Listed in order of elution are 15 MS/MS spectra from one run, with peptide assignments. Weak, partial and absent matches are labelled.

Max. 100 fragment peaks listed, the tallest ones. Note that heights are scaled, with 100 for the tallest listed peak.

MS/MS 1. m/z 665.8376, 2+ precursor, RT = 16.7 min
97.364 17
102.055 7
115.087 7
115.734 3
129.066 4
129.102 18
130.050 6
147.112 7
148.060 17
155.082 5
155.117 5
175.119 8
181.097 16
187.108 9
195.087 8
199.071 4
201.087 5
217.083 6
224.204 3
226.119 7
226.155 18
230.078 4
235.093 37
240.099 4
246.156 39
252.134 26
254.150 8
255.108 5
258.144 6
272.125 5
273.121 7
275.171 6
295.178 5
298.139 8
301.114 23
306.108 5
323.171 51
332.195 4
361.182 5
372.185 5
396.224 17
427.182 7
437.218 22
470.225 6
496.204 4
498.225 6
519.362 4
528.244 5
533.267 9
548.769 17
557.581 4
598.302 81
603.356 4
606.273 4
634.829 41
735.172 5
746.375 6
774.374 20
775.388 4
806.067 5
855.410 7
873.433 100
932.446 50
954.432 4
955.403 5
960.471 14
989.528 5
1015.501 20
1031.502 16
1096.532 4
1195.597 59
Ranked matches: no peptide assigned

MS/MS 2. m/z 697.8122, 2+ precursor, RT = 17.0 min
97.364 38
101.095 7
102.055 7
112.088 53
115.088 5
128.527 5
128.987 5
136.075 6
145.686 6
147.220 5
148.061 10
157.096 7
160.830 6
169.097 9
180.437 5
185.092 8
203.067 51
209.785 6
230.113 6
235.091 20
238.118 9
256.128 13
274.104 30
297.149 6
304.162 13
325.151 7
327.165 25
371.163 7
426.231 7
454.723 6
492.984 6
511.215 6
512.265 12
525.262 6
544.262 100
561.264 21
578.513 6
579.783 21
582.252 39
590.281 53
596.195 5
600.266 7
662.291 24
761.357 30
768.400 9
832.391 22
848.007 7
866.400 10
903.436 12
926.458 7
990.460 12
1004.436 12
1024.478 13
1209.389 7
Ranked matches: none found

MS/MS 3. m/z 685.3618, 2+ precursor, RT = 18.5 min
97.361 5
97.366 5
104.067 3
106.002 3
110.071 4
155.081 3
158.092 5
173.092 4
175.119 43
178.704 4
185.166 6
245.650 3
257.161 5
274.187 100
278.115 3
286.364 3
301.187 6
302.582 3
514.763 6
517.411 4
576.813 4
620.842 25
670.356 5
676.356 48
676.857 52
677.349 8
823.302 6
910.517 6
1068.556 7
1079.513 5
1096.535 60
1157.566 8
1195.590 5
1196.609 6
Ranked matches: not identified

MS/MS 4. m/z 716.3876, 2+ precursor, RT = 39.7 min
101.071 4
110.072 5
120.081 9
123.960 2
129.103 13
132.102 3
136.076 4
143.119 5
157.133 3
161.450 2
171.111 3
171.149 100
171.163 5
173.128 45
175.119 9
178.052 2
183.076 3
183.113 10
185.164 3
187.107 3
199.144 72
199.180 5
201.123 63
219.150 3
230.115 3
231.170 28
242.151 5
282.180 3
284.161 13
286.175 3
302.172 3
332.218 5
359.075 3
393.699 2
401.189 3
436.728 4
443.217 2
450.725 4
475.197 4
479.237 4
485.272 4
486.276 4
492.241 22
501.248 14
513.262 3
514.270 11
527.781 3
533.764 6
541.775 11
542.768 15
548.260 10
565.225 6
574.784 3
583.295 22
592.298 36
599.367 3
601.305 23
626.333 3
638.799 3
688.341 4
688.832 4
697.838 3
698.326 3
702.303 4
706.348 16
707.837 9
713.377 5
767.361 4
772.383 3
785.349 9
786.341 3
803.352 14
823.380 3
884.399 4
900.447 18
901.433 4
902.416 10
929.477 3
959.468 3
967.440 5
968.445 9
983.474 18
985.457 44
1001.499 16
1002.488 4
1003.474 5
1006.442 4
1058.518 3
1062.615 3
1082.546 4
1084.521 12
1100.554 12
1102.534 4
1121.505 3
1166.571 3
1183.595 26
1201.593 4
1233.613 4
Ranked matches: no confident match

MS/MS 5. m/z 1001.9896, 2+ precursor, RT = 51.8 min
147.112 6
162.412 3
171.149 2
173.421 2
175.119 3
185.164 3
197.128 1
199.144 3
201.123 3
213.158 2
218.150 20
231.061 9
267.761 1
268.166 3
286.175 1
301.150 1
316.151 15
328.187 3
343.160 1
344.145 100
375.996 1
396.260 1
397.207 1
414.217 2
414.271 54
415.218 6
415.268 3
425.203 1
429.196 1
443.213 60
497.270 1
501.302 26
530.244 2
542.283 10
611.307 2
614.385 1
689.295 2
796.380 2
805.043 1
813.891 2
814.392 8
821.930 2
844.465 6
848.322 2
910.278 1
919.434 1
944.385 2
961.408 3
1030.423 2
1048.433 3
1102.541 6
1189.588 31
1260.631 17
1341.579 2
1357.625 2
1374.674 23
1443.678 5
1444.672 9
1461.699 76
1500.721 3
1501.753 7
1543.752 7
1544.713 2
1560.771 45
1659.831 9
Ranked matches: no confident match

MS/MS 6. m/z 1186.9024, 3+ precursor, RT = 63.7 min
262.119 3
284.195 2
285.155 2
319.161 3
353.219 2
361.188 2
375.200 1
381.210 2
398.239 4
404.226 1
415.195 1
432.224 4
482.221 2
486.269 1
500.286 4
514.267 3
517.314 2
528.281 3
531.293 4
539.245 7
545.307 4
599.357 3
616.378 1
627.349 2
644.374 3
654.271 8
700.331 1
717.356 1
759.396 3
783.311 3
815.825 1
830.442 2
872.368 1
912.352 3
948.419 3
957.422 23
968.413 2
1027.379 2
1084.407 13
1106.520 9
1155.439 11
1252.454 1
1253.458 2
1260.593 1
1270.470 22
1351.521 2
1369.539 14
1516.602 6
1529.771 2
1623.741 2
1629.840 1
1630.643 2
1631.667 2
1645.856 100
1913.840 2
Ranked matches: no peptide assigned

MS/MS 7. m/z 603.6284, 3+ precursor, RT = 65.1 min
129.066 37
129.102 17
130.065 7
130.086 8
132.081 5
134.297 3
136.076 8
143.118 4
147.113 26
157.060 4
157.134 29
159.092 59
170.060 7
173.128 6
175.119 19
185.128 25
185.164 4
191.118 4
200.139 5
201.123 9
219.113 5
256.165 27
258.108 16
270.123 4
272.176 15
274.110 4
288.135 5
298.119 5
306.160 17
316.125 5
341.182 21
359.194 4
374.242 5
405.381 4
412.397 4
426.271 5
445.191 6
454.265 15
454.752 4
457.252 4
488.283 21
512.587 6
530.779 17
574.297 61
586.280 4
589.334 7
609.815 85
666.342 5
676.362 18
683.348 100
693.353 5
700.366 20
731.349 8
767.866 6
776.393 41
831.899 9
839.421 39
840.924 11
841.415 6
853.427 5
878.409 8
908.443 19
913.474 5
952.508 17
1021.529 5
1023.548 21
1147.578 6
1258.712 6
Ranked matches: unassigned

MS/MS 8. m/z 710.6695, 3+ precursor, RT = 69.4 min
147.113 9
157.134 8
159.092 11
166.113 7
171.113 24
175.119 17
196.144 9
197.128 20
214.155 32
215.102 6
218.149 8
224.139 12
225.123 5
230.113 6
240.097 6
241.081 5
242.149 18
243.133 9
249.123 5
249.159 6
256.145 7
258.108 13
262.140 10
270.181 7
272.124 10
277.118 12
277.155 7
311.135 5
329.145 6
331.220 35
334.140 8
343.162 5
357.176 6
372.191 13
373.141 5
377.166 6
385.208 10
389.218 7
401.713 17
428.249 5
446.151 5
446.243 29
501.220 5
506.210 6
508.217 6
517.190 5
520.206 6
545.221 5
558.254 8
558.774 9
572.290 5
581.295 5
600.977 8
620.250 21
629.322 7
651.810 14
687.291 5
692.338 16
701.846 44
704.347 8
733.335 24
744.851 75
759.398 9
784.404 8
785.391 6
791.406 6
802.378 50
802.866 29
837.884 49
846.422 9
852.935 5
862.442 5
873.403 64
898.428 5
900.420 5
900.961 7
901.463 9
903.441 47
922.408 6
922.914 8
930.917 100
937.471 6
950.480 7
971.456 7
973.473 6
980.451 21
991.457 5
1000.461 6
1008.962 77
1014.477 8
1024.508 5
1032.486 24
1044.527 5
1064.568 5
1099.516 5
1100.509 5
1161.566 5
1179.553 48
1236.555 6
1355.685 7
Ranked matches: unknown
A peptide near this m/z would explain some peaks: QLFEGLLNEDDK [z=2] - y1 = 147.113, b2 = 242.149, y2 = 262.140, y3 = 377.166, b3 = 389.218, y4 = 506.210, y5 = 620.250, y6 = 733.335, y7 = 846.422, y8 = 903.441, y9 = 1032.486, y10 = 1179.553

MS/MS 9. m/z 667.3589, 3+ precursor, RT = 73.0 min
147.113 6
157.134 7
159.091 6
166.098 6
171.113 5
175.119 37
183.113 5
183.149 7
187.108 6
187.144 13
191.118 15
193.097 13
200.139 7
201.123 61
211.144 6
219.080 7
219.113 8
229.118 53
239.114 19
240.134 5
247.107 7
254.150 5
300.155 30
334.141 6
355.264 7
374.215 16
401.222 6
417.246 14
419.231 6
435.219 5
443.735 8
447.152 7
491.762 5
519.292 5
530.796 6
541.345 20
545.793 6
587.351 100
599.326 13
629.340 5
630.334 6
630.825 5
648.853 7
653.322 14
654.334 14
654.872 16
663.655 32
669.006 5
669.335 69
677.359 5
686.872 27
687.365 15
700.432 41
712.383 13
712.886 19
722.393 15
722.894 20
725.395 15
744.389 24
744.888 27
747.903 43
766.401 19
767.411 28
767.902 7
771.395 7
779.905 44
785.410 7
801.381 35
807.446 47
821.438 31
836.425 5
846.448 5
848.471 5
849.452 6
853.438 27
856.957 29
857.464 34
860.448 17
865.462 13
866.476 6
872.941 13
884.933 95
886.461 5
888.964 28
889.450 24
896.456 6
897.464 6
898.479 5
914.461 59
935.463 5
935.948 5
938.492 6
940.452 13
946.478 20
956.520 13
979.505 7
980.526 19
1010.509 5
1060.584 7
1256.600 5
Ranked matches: unidentified

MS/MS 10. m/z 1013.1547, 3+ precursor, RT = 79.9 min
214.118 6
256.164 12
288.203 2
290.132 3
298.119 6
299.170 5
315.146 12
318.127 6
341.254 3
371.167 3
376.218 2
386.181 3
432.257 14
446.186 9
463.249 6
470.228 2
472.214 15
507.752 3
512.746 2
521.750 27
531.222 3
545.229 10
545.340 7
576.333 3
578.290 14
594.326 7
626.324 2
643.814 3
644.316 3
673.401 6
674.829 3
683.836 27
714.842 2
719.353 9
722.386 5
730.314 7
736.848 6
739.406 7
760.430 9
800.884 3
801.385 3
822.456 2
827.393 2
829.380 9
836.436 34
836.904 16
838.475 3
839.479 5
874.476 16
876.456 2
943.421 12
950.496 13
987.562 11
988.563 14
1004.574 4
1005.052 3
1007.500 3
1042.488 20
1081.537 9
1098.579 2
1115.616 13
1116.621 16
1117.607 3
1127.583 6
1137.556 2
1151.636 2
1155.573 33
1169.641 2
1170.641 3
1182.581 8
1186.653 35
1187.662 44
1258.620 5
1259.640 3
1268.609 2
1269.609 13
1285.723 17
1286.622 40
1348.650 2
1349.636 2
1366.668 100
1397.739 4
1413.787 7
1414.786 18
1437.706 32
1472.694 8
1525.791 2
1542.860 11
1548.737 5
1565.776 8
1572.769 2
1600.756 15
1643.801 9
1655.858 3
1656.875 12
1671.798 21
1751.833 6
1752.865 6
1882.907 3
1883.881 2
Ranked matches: no reliable match

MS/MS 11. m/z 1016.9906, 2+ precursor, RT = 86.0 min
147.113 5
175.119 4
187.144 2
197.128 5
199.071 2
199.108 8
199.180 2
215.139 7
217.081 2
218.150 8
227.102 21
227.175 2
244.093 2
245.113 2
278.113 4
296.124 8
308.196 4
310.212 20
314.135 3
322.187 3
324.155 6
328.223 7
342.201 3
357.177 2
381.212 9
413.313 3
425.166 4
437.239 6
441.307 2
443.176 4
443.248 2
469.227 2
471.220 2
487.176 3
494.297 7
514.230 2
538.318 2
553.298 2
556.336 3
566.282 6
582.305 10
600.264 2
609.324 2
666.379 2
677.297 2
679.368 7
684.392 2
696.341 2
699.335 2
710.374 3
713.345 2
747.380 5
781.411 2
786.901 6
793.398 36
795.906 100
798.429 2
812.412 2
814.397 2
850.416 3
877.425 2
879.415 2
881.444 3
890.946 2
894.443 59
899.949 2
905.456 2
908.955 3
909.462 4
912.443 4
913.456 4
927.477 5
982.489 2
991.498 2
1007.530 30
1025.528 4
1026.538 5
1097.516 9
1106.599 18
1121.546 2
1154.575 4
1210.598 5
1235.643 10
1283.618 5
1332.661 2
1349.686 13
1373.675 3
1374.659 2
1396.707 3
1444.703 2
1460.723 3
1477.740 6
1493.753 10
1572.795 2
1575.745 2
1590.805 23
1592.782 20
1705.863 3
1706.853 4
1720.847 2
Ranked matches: unidentified
A peptide near this m/z would explain some peaks: LTLLDQNEVITPNPYFR [z=2] - y1 = 175.119, b2 = 215.139, y2 = 322.187, b3 = 328.223, b4 = 441.307, b5 = 556.336, y4 = 582.305, b6 = 684.392, y6 = 793.398, y7 = 894.443, b8 = 927.477, y8 = 1007.530, y9 = 1106.599, y10 = 1235.643, y11 = 1349.686, y12 = 1477.740, y14 = 1705.863

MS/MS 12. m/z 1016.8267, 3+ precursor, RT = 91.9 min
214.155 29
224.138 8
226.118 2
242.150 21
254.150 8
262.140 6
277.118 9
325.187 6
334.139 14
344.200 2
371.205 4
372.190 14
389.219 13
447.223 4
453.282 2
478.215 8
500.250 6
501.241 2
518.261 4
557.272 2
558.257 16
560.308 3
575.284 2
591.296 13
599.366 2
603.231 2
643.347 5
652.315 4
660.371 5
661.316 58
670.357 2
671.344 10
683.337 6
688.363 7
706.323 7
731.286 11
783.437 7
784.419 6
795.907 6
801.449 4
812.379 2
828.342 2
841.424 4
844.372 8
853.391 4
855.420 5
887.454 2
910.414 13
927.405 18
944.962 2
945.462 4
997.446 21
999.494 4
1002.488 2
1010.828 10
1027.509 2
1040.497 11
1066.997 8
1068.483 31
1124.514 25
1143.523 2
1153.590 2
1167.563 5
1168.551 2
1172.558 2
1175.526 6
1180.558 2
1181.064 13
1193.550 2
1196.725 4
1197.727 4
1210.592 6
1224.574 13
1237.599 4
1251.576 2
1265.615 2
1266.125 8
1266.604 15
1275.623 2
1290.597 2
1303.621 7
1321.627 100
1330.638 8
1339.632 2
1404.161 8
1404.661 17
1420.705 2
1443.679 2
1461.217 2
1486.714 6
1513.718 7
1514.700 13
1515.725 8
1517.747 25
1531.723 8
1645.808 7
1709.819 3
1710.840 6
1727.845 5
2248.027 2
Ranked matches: unassigned

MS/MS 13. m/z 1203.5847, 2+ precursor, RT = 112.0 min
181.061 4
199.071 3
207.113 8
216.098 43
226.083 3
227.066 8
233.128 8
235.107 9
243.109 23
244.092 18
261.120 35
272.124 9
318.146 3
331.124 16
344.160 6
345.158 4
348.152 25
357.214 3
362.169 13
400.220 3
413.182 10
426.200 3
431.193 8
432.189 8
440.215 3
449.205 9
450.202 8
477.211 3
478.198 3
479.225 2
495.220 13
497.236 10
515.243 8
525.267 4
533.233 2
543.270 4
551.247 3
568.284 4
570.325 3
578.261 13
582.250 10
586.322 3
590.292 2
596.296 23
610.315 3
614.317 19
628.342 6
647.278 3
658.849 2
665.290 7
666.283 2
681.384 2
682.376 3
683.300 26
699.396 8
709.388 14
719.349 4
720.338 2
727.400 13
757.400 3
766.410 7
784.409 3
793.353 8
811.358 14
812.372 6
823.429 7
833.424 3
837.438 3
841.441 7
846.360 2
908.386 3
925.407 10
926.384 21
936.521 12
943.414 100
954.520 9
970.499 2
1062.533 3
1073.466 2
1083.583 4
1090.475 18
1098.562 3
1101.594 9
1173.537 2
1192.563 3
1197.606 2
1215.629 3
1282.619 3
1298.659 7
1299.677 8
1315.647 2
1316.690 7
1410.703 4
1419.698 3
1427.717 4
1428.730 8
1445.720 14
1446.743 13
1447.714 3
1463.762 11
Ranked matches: unassigned

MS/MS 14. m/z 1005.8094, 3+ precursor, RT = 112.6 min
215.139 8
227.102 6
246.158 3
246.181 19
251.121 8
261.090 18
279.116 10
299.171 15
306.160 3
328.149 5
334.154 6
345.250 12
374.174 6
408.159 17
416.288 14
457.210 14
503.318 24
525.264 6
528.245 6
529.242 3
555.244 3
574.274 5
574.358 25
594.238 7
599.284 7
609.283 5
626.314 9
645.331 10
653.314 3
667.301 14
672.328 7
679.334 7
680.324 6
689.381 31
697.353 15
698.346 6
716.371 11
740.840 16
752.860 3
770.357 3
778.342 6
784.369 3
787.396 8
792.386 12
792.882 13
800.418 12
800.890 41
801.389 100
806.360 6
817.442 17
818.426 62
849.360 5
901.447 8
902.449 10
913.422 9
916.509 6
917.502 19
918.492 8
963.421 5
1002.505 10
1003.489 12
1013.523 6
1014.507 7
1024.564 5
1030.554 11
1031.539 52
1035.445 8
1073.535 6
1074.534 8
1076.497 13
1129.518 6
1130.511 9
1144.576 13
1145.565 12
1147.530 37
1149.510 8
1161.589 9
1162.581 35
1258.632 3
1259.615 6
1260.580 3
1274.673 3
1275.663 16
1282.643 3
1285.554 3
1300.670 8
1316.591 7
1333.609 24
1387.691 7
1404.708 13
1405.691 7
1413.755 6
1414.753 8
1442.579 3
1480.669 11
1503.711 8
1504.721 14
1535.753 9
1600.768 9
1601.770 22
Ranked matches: no reliable match
A peptide near this m/z would explain some peaks: TLIWNGPLGAFEIPPFDAATNAAAQEAAR [z=3] - b2 = 215.139, y2 = 246.158, y6 = 645.331, y7 = 716.371, y9 = 901.447, y11 = 1073.535, y12 = 1144.576, y15 = 1503.711, y16 = 1600.768

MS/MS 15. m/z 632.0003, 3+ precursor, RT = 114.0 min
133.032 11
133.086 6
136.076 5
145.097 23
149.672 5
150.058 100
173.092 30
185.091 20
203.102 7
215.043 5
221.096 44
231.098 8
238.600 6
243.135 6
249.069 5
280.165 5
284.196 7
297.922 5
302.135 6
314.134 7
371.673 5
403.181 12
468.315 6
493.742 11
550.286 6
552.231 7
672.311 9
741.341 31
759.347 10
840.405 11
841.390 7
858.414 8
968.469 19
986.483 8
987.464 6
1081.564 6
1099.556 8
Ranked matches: not identified

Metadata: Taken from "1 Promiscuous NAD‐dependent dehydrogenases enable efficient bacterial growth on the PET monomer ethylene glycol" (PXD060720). Taxon: Paracoccus denitrificans SD1. Experimental condition: material: cells. Digestion of the proteins employed trypsin. MS instrument: Orbitrap Exploris 480 | fragmentation: HCD.